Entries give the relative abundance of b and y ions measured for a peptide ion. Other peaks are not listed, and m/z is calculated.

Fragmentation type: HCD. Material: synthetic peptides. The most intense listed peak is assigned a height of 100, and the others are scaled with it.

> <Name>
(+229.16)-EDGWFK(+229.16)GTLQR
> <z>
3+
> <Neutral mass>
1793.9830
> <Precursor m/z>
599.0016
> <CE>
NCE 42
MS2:
* 175.1190/100 (y1)
* 303.1775/12 (y2)
* 359.2128/35 (b1)
* 416.2616/10 (y3)
* 466.2979/6 (y6++)
* 474.2397/87 (b2)
* 517.3093/6 (y4)
* 531.2612/41 (b3)
* 539.8322/8 (y7++)
* 574.3307/25 (y5)
* 611.3370/21 (b6++)
* 632.8718/4 (y8++)
* 639.8478/25 (b7++)
* 661.3826/40 (y9++)
* 690.3716/23 (b8++)
* 717.3405/32 (b4)
* 718.8960/10 (y10++)
* 746.9136/6 (b9++)
* 810.9429/10 (b10++)
* 864.4089/14 (b5)
* 931.5886/3 (y6)
* 1078.6571/4 (y7)
* 1278.6884/2 (b7)

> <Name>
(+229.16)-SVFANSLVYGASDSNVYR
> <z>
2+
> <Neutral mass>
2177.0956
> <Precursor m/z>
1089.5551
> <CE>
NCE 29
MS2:
* 175.1190/30 (y1)
* 317.2022/53 (b1)
* 338.1823/10 (y2)
* 416.2707/61 (b2)
* 437.2507/4 (y3)
* 551.2936/3 (y4)
* 563.3391/50 (b3)
* 634.3762/46 (b4)
* 638.3256/100 (y5)
* 748.4191/33 (b5)
* 753.3526/7 (y6)
* 835.4511/42 (b6)
* 840.3846/13 (y7)
* 911.4218/8 (y8)
* 948.5352/49 (b7)
* 968.4432/34 (y9)
* 1047.6036/55 (b8)
* 1131.5065/63 (y10)
* 1210.6670/21 (b9)
* 1230.5750/26 (y11)
* 1267.6884/7 (b10)
* 1338.7255/7 (b11)
* 1343.6591/19 (y12)
* 1425.7576/5 (b12)
* 1430.6910/23 (y13)
* 1540.7845/21 (b13)
* 1544.7340/32 (y14)
* 1615.7711/25 (y15)
* 1762.8395/25 (y16)
* 1861.9080/9 (y17)

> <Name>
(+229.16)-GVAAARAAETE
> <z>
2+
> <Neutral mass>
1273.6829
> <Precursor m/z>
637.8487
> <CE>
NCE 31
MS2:
* 148.0604/8 (y1)
* 249.1081/32 (y2)
* 287.1917/16 (b1)
* 378.1507/3 (y3)
* 378.2399/38 (b6++)
* 386.2601/27 (b2)
* 413.7585/10 (b7++)
* 449.1878/1 (y4)
* 449.2770/6 (b8++)
* 457.2972/7 (b3)
* 513.7983/100 (b9++)
* 520.2249/2 (y5)
* 528.3343/10 (b4)
* 564.3221/47 (b10++)
* 599.3714/5 (b5)
* 676.3260/1 (y6)
* 747.3632/2 (y7)
* 818.4003/3 (y8)
* 889.4374/9 (y9)

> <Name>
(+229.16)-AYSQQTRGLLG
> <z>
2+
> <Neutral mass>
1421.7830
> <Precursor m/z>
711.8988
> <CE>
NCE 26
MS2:
* 189.1234/17 (y2)
* 301.2073/43 (b1)
* 302.2074/9 (y3)
* 464.2707/29 (b2)
* 515.3300/6 (y5)
* 532.7880/53 (b7++)
* 551.3027/12 (b3)
* 561.2987/13 (b8++)
* 616.3777/9 (y6)
* 617.8407/59 (b9++)
* 674.3828/100 (b10++)
* 679.3613/19 (b4)
* 744.4363/9 (y7)
* 807.4199/23 (b5)
* 872.4948/12 (y8)
* 908.4675/16 (b6)
* 959.5269/37 (y9)
* 1122.5902/59 (y10)

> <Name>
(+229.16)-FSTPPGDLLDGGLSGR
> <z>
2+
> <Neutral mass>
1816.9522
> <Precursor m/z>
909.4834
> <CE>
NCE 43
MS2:
* 175.1190/13 (y1)
* 232.1404/4 (y2)
* 319.1725/5 (y3)
* 377.2386/29 (b1)
* 464.2707/37 (b2)
* 489.2780/2 (y5)
* 546.2994/100 (y6)
* 565.3184/27 (b3)
* 661.3264/5 (y7)
* 774.4105/4 (y8)
* 887.4945/28 (y9)
* 931.4723/14 (b7)
* 1044.5563/4 (b8)
* 1059.5430/4 (y11)
* 1156.5957/8 (y12)
* 1253.6484/14 (y13)
* 1441.7281/3 (y15)

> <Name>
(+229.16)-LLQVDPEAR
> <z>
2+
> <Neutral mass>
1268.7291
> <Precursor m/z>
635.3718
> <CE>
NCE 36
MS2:
* 175.1190/9 (y1)
* 246.1561/33 (y2)
* 343.2543/15 (b1)
* 456.3383/12 (b2)
* 472.2514/100 (y4)
* 584.3969/14 (b3)
* 683.4653/6 (b4)
* 686.3468/1 (y6)
* 798.4922/64 (b5)
* 814.4053/3 (y7)
* 927.4894/6 (y8)
* 1024.5876/5 (b7)
* 1095.6248/1 (b8)

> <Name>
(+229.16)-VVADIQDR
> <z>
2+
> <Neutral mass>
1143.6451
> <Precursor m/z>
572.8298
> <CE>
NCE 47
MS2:
* 175.1190/100 (y1)
* 290.1459/9 (y2)
* 329.2386/47 (b1)
* 418.2045/7 (y3)
* 428.3070/26 (b2)
* 499.3441/15 (b3)
* 531.2885/57 (y4)
* 614.3711/83 (b4)
* 646.3155/4 (y5)
* 717.3526/4 (y6)
* 727.4551/4 (b5)
* 816.4210/7 (y7)

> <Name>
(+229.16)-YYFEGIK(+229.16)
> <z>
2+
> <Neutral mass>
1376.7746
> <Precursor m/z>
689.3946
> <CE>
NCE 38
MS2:
* 376.2757/88 (y1)
* 393.2336/100 (b1)
* 489.3598/17 (y2)
* 546.3813/70 (y3)
* 556.2969/54 (b2)
* 675.4238/30 (y4)
* 703.3653/27 (b3)
* 822.4922/32 (y5)
* 832.4079/32 (b4)
* 889.4293/29 (b5)
* 985.5556/28 (y6)
* 1002.5134/13 (b6)